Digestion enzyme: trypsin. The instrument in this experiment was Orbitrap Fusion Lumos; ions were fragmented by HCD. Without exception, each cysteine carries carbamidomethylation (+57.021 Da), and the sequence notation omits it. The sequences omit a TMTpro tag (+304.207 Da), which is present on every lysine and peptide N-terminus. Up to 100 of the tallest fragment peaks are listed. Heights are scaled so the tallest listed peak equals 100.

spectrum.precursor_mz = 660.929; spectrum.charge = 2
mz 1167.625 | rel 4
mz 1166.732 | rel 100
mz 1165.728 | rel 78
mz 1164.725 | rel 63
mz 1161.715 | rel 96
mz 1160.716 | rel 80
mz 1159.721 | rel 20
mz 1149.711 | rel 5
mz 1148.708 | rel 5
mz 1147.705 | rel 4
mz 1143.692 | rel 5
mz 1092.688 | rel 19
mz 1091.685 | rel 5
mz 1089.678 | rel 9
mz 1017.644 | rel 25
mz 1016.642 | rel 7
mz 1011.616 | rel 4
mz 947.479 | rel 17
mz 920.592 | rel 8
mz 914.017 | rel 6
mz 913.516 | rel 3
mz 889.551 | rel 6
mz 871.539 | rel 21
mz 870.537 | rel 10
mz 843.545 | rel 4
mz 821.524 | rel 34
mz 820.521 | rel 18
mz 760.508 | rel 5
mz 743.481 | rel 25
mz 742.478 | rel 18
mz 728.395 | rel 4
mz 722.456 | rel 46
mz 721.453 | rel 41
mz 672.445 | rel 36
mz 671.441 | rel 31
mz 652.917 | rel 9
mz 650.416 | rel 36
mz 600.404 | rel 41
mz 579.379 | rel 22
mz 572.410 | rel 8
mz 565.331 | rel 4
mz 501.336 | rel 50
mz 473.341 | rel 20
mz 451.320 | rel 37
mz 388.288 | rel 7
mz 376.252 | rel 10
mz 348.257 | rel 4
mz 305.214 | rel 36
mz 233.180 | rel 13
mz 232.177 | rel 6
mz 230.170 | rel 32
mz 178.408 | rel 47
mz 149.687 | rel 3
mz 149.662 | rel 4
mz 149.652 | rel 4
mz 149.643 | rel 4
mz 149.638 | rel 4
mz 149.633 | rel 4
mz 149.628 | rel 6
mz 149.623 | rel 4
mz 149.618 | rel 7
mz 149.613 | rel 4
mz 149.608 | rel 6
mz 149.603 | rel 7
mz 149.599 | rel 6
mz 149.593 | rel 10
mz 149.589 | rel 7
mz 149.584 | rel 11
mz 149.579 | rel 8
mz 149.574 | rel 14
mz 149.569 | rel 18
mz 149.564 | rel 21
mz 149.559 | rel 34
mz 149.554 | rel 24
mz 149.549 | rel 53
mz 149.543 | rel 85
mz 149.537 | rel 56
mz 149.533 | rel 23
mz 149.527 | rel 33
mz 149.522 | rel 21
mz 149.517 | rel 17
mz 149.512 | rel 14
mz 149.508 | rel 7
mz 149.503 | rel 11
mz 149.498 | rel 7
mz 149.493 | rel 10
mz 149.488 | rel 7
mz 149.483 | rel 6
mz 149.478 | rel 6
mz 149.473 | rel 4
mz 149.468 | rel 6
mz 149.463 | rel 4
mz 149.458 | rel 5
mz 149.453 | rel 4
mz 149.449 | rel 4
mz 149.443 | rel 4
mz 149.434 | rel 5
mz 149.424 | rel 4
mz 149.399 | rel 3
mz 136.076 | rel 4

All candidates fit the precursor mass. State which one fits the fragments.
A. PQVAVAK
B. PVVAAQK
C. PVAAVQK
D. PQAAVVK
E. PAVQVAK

Selected: B, PVVAAQK.

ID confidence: 95%
Peak identities: whole tag (305.21), y1 (451.32), a2 (473.34), b2 (501.34), a3 (572.41), y2 (579.38), b3 (600.40), y3 (650.42), b4 (671.44), y4 (721.45), b5 (742.48), y5 (820.52), b6 (870.54)